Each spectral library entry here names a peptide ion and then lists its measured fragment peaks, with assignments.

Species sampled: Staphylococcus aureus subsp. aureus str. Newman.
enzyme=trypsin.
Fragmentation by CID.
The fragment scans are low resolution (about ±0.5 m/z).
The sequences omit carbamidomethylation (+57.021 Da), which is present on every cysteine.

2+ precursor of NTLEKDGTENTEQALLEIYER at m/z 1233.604
	467.16/148 [y3]
	468.10/87
	580.34/303 [y4]
	581.35/143 [y4 isotope]
	701.39/130 [b6]
	702.42/86
	709.42/325 [y5]
	710.40/254
	822.59/300 [y6]
	823.58/241
	824.50/86
	935.54/296 [y7]
	936.56/187 [y7 isotope]
	996.84/150
	1005.37/721 [y17++]
	1006.30/326
	1007.57/193
	1061.33/103
	1070.01/243
	1117.66/114
	1126.55/230
	1127.40/150
	1134.80/241 [y9]
	1135.68/238
	1168.41/203
	1177.46/211
	1194.83/97
	1203.31/139
	1208.70/89
	1212.46/118
	1216.72/1000
	1217.72/108
	1263.60/78 [y10]
	1264.70/211
	1364.85/155 [y11]
	1365.75/85 [y11 isotope]
	1366.88/82
	1445.74/92
	1461.82/121 [y12-NH3]
	1462.74/112 [y12-NH3 isotope]
	1478.84/346 [y12]
	1479.89/539
	1480.83/117
	1531.70/101 [b14]
	1607.95/192 [y13]
	1608.99/184 [y13 isotope]
	1609.94/153
	1628.64/80
	1645.82/140
	1709.87/106
	1724.07/80
	1749.05/103
	1757.98/143 [b16]
	1758.95/153 [b16 isotope]
	1759.94/107
	1765.96/277 [y15]
	1767.08/787
	1767.99/355
	1864.15/76 [y16-NH3]
	1871.00/85
	1881.00/164 [y16]
	1882.08/409
	1883.01/304
	1888.07/124
Probability: 99%

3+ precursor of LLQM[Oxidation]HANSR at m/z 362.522
	199.16/242 [a2]
	200.22/12
	227.19/119 [b2]
	262.50/21
	276.42/14
	287.09/24
	292.62/29
	306.18/11
	319.25/15
	320.19/29 [b5++]
	324.91/25
	325.82/11
	332.37/10
	333.25/14
	334.26/23
	335.50/10
	339.30/21
	341.23/119
	344.25/33
	345.28/30
	347.18/23
	350.65/30
	353.08/88
	353.82/67
	356.48/52
	376.25/25 [y3]
	380.67/12
	389.58/32
	398.20/35
	412.91/20 [b7++]
	420.58/11
	421.50/1000 [y7-H2O++]
	422.19/109
	423.06/11
	430.28/693 [y7++]
	435.67/14
	444.25/19
	447.33/31
	448.29/28
	454.86/38
	457.40/43
	466.82/34
	469.36/23
	478.08/11
	486.81/504 [y8++]
	492.62/17
	493.59/19
	495.27/80
	496.29/10
	499.44/18
	535.33/15
	584.30/20 [y5]
	606.42/11
Probability: 98%